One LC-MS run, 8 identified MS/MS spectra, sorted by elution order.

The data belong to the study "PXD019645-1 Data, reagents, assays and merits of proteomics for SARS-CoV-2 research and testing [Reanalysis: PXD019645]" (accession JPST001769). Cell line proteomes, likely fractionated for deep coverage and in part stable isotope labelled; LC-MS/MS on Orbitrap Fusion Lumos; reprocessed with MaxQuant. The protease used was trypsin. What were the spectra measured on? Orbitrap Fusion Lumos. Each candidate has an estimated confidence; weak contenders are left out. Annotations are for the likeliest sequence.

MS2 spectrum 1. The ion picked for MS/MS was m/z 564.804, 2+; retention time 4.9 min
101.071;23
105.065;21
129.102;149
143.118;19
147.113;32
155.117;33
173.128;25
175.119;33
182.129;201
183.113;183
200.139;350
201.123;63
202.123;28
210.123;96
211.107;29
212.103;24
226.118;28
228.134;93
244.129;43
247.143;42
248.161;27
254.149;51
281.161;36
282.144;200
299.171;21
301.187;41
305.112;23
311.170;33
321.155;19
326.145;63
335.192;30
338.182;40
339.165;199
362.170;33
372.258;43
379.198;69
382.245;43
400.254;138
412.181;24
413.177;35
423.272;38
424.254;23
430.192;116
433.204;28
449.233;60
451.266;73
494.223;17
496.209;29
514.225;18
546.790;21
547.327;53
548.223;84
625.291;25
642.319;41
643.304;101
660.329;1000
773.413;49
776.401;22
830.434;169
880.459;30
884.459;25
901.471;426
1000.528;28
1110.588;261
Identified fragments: 147.113 y1, 248.161 y2, 335.192 y3, 449.233 y4, 282.144 y5++, 660.329 y6, 773.413 y7, 830.434 y8, 901.471 y9, 228.134 b2, 299.171 b3, 129.102 y1-H2O, 642.319 y6-H2O, 643.304 y6-NH3, 210.123 b2-H2O, 211.107 b2-NH3, 281.161 b3-H2O, 338.182 b4-H2O, 339.165 b4-NH3, 451.266 b5-H2O, 776.401 b8-H2O, 101.071 a1, 200.139 a2, 212.103 internal PN, 326.145 internal PNN, 413.177 internal PNNS, 514.225 internal PNNST
Sequences that fit:
  QVAGLPNNSTK - confident
Formula: C47H81N15O17
Calculated mass: 1127.5935 Da
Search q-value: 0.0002

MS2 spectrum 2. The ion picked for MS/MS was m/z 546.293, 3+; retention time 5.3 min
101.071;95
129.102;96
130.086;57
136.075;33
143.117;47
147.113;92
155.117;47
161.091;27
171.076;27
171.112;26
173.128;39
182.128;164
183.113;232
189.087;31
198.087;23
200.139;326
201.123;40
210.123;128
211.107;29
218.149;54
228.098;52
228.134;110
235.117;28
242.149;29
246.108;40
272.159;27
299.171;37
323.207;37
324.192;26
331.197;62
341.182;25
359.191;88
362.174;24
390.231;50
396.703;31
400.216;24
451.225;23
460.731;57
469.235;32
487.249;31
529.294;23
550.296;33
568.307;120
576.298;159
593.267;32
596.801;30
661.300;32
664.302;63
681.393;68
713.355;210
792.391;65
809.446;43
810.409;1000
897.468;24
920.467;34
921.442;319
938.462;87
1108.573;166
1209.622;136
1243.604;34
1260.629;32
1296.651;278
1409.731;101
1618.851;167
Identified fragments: 147.113 y1, 218.149 y2, 390.231 y4, 576.298 y6, 713.355 y7, 810.409 y8, 938.462 y9, 1108.573 y11, 1209.622 y12, 1296.651 y13, 1409.731 y14, 228.134 b2, 529.294 b5, 129.102 y1-H2O, 130.086 y1-NH3, 201.123 y2-NH3, 272.159 y3-NH3, 792.391 y8-H2O, 396.703 y8-H2O++, 921.442 y9-NH3, 460.731 y9-H2O++, 596.801 y12-NH3++, 210.123 b2-H2O, 211.107 b2-NH3, 323.207 b3-H2O, 324.192 b3-NH3, 568.307 b6-H2O, 681.393 b7-H2O, 809.446 b8-H2O, 101.071 a1, 200.139 a2, 143.117 internal GI-CO, 161.091 internal ST-CO, 171.076 internal ST-H2O, 171.112 internal GI, 189.087 internal ST, 228.098 internal STG-H2O, 235.117 internal PH, 242.149 internal IQ, 246.108 internal STG, 299.171 internal GIQ, 359.191 internal ISTG, 400.216 internal TGIQ, 593.267 internal PHGETA
Sequences that fit:
  QVISTGIQPHGETAAK - confident
Formula: C70H117N21O24
Calculated mass: 1635.8580 Da
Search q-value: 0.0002

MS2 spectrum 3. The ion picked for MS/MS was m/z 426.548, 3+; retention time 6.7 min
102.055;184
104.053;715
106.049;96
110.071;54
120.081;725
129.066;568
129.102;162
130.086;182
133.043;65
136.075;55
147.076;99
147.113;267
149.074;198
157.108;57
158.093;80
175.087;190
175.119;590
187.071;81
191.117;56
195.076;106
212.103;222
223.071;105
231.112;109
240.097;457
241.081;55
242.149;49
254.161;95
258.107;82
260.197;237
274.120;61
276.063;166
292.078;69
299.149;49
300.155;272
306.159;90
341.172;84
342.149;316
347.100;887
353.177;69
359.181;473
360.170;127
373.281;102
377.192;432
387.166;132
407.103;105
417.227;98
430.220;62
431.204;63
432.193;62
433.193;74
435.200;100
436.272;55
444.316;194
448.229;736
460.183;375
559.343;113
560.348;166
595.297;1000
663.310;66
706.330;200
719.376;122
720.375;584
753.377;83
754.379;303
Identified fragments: 175.119 y1, 306.159 y2, 435.200 y3, 663.310 y5, 431.204 y7++, 254.161 b2, 417.227 b3, 157.108 y1-H2O, 158.093 y1-NH3, 102.055 Imm-E, 104.053 Imm-M, 136.075 Imm-Y
Sequences that fit:
  RPYPTDLEMR - probable
Formula: C55H88N16O17S
Calculated mass: 1276.6234 Da
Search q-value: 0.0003

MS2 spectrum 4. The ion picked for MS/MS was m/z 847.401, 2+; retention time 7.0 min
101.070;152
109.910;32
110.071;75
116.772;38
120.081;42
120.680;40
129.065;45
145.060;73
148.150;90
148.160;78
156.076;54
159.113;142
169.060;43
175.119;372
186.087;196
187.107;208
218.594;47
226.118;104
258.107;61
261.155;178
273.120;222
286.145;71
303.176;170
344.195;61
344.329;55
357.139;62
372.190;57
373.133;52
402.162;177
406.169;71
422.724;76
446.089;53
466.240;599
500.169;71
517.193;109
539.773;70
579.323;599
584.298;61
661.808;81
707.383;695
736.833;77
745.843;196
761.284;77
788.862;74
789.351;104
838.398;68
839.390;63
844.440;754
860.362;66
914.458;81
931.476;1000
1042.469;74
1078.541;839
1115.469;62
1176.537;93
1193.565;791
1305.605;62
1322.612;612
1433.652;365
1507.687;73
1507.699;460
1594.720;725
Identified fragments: 175.119 y1, 303.176 y2, 466.240 y3, 579.323 y4, 707.383 y5, 844.440 y6, 931.476 y7, 1078.541 y8, 539.773 y8++, 1193.565 y9, 1322.612 y10, 661.808 y10++, 1507.687 y12, 1594.720 y13, 187.107 b2, 372.190 b4, 1115.469 b10, 1176.537 y9-NH3, 1433.652 y11-NH3, 788.862 y13-H2O++, 789.351 y13-NH3++, 226.118 b3-H2O, 159.113 a2, 344.195 a4, 838.398 parent-H2O++, 145.060 internal SG, 186.087 internal GQ, 258.107 internal QE, 273.120 internal SGQ, 373.133 internal QED, 402.162 internal SGQE, 101.070 Imm-Q, 110.071 Imm-H, 120.081 Imm-F
Sequences that fit:
  VSGQEDFSHQLYQR - confident
Formula: C73H108N22O25
Calculated mass: 1692.7856 Da
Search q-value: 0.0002

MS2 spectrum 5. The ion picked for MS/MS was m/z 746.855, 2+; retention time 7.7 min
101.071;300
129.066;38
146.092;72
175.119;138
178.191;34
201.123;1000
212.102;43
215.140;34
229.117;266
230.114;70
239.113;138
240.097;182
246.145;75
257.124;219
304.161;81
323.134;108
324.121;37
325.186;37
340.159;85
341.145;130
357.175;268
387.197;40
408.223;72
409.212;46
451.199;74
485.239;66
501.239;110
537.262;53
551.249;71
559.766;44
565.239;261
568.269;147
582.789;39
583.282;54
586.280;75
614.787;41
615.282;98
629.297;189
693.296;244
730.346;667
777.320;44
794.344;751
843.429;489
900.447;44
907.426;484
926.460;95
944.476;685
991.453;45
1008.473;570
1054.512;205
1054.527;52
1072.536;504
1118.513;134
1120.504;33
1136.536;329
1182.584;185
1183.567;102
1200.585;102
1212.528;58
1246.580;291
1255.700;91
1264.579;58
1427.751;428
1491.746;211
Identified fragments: 175.119 y1, 304.161 y2, 451.199 y3, 565.239 y4, 693.296 y5, 794.344 y6, 907.426 y7, 1008.473 y8, 1136.536 y9, 1264.579 y10, 229.117 b2, 357.175 b3, 485.239 b4, 586.280 b5, 387.197 y3-CH4SO, 501.239 y4-CH4SO, 629.297 y5-CH4SO, 730.346 y6-CH4SO, 777.320 y6-NH3, 843.429 y7-CH4SO, 944.476 y8-CH4SO, 991.453 y8-NH3, 1072.536 y9-CH4SO, 1118.513 y9-H2O, 559.766 y9-H2O++, 1200.585 y10-CH4SO, 1246.580 y10-H2O, 568.269 b5-H2O, 201.123 a2, 212.102 internal QT-H2O, 215.140 internal TL, 230.114 internal QT, 257.124 internal QQ, 101.071 Imm-Q
Sequences that fit:
  DIQQTLTQNM(ox)ER - confident
Formula: C59H101N19O24S
Calculated mass: 1491.6988 Da
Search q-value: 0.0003

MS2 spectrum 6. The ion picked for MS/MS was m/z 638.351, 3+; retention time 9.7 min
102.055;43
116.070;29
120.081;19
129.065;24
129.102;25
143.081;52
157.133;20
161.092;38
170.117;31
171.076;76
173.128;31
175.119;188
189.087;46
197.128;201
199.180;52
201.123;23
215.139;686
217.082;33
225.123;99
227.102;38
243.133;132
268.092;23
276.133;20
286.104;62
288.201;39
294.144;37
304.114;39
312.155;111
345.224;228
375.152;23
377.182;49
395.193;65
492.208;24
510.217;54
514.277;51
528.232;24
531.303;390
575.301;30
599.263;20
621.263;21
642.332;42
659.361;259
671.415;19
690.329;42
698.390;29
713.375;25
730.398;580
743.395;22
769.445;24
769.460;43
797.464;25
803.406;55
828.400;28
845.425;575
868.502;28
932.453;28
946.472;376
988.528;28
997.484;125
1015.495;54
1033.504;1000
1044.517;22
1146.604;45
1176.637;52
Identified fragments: 575.301 y5, 690.329 y6, 803.406 y7, 932.453 y8, 698.390 b6, 797.464 b7, 868.502 b8, 129.102 y1-H2O, 769.460 a7, 102.055 Imm-E
Sequences that fit:
  KRENLGVALEIDGLEEK - probable
Formula: C82H141N23O29
Calculated mass: 1912.0266 Da
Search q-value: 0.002

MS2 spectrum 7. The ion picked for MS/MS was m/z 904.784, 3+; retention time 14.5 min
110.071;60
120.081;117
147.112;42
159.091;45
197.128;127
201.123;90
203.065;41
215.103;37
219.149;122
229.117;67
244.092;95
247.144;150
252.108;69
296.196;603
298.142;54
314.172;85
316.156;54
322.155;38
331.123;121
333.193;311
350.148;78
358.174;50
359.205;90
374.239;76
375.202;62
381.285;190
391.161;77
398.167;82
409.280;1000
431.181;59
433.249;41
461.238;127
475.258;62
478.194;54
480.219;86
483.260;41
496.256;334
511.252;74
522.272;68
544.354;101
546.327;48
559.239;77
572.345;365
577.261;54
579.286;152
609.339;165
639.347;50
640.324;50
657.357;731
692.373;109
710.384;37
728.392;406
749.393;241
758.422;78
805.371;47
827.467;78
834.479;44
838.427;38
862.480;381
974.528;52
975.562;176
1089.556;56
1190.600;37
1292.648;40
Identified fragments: 147.112 y1, 374.239 y3, 657.357 y6, 728.392 y7, 827.467 y8, 974.528 y9, 1089.556 y10, 1190.600 y11, 252.108 b2, 480.219 b4, 579.286 b5, 692.373 b6, 749.393 b7, 375.202 b7++, 862.480 b8, 975.562 b9, 1292.648 b12, 639.347 y6-H2O, 640.324 y6-NH3, 710.384 y7-H2O, 834.479 a8, 398.167 internal PGEN, 511.252 internal PGENL, 110.071 Imm-H, 120.081 Imm-F
Sequences that fit:
  HNVEVLGILSDDTETDFVAPGENLK - confident
Formula: C118H186N30O43
Calculated mass: 2711.3290 Da
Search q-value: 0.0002

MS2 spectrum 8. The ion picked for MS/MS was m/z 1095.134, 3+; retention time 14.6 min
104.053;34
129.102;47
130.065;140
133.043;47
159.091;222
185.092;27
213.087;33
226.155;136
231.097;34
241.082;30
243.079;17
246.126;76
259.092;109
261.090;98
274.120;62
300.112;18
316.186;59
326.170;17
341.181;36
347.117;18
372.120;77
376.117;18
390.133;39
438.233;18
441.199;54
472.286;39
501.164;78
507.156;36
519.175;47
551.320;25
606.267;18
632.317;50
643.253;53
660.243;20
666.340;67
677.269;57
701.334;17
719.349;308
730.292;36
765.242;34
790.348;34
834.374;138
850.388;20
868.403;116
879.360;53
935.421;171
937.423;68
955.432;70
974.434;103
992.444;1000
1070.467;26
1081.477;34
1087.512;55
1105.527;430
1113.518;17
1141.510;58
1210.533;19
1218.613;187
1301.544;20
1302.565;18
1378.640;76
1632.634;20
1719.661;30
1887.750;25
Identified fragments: 316.186 y3, 472.286 y4, 632.317 y5, 719.349 y6, 834.374 y7, 935.421 y8, 992.444 y9, 1105.527 y10, 1218.613 y11, 1378.640 y12, 259.092 b2, 390.133 b3, 519.175 b4, 765.242 b6, 1632.634 b14, 1719.661 b15, 701.334 y6-H2O, 974.434 y9-H2O, 1087.512 y10-H2O, 241.082 b2-H2O, 372.120 b3-H2O, 501.164 b4-H2O, 1887.750 b16-H2O, 231.097 a2, 185.092 internal PS, 213.087 internal DP, 226.155 internal PK, 243.079 internal EM-H2O, 261.090 internal EM, 274.120 internal SW, 326.170 internal PDL, 341.181 internal DPK, 347.117 internal WC(cam), 376.117 internal EMD, 438.233 internal DPKP, 441.199 internal PDLD, 507.156 internal MEMD, 551.320 internal PKPDL, 643.253 internal PDLDSD, 666.340 internal PKPDLD, 104.053 Imm-M, 133.043 Imm-C(cam), 159.091 Imm-W
Sequences that fit:
  EEMEMDPKPDLDSDSWC(cam)LLGTDSC(cam)RPSL - confident
Formula: C135H211N35O52S4
Calculated mass: 3282.3825 Da
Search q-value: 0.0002